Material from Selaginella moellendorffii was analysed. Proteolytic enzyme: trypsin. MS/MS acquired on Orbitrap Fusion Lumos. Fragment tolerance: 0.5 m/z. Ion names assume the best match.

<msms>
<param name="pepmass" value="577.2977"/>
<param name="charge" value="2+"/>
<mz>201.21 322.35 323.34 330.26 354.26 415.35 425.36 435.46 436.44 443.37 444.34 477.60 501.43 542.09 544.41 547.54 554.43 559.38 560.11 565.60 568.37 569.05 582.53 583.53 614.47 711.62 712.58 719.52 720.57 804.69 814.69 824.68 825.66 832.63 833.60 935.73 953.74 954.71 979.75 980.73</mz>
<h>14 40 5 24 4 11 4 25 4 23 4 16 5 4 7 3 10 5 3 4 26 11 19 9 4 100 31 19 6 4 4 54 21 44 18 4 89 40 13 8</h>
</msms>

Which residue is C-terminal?
R, that is, arginine.

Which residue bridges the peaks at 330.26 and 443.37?
Spacing 113.11 -> leucine or isoleucine (L/I), residue mass 113.08.

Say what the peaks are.
y2 at 322.35, y3 at 435.46, y4 at 582.53, y5 at 711.62, y6 at 824.68, y7 at 953.74, y7++ at 477.60, y8++ at 542.09, b2 at 201.21, b3 at 330.26, b4 at 443.37, b6 at 719.52, b7 at 832.63, b8 at 979.75, y4-NH3 at 565.60, y7-H2O at 935.73, b4-H2O at 425.36, b5-H2O at 554.43, b7-H2O at 814.69, a5 at 544.41, a7 at 804.69, prec-H2O++ at 568.37, y3 iso1 at 436.44, b4 iso1 at 444.34, y4 iso1 at 583.53, y5 iso1 at 712.58, b6 iso1 at 720.57, y6 iso1 at 825.66, b7 iso1 at 833.60, y7 iso1 at 954.71, b8 iso1 at 980.73

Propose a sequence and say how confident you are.
AEEIEFLFR [confident, 99%]

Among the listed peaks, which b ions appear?
b2, b3, b4, b6, b7 and b8.